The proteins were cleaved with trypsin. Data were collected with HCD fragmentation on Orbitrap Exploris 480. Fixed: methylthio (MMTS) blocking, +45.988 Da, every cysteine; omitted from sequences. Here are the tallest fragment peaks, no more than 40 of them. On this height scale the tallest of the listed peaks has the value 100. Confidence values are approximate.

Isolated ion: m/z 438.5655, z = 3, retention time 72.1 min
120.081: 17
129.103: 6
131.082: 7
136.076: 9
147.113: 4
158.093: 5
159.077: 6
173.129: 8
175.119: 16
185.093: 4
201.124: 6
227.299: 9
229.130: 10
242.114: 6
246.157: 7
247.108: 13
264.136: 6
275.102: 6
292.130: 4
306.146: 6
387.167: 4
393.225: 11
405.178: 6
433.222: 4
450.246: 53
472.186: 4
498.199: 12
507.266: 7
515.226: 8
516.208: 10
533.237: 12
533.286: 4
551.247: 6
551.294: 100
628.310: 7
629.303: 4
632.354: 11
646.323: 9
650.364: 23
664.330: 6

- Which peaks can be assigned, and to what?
  175.119: y1
246.157: y2
393.225: y3
450.246: y4
551.294: y5
650.364: y6
292.130: b2
551.247: b5
664.330: b6
158.093: y1-NH3
229.130: y2-NH3
433.222: y4-NH3
533.286: y5-H2O
632.354: y6-H2O
275.102: b2-NH3
533.237: b5-H2O
646.323: b6-H2O
264.136: a2
131.082: internal-GT-CO
159.077: internal-GT
173.129: internal-VT-CO
201.124: internal-VT
306.146: internal-TGF
120.081: imm. F
136.076: imm. Y

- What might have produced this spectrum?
  QYGTTLVTGFAR
Conf.: 0.99
Not ruled out: none found